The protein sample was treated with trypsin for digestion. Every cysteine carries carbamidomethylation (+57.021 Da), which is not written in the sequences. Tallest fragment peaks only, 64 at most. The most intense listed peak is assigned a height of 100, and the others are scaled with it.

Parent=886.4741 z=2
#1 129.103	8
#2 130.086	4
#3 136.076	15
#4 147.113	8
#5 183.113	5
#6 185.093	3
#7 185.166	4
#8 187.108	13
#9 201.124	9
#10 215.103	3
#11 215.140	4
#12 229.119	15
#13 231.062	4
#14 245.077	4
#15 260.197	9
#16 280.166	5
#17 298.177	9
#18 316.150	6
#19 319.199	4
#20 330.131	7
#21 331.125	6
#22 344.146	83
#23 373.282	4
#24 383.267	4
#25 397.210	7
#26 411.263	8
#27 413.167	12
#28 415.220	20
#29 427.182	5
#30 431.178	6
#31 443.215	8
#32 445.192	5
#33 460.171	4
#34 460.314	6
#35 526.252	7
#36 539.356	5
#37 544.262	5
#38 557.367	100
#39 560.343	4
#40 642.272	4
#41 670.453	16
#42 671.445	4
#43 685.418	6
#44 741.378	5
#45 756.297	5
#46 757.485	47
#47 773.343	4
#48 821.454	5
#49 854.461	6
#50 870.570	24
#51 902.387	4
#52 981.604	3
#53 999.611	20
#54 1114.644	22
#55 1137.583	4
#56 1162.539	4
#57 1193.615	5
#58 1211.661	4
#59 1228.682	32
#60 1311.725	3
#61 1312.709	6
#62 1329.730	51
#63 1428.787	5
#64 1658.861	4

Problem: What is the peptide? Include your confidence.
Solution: IDDVTNDEISLPSLLK (99%)

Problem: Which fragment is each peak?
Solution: 129.103 y1-H2O; 130.086 y1-NH3; 147.113 y1; 185.093 PS internal; 187.108 DV-CO internal; 201.124 a2; 215.103 DV internal; 229.119 b2; 231.062 DD internal; 245.077 DE internal; 260.197 y2; 280.166 SLP-H2O internal; 298.177 SLP internal; 316.150 a3; 330.131 DDV internal; 331.125 TND internal; 344.146 b3; 373.282 y3; 411.263 ISLP internal; 415.220 a4; 431.178 DDVT internal; 443.215 b4; 445.192 DEIS internal; 460.171 TNDE internal; 460.314 y4; 526.252 b5-H2O; 539.356 y5-H2O; 544.262 b5; 557.367 y5; 670.453 y6; 757.485 y7; 870.570 y8; 981.604 y9-H2O; 999.611 y9; 1114.644 y10; 1211.661 y11-NH3; 1228.682 y11; 1311.725 y12-H2O; 1312.709 y12-NH3; 1329.730 y12; 1428.787 y13; 1658.861 y15

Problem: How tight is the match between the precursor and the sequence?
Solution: The calculated value is m/z 886.4698, and the resulting error is +4.8 ppm.

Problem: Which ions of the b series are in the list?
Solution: b2, b3, b4 and b5.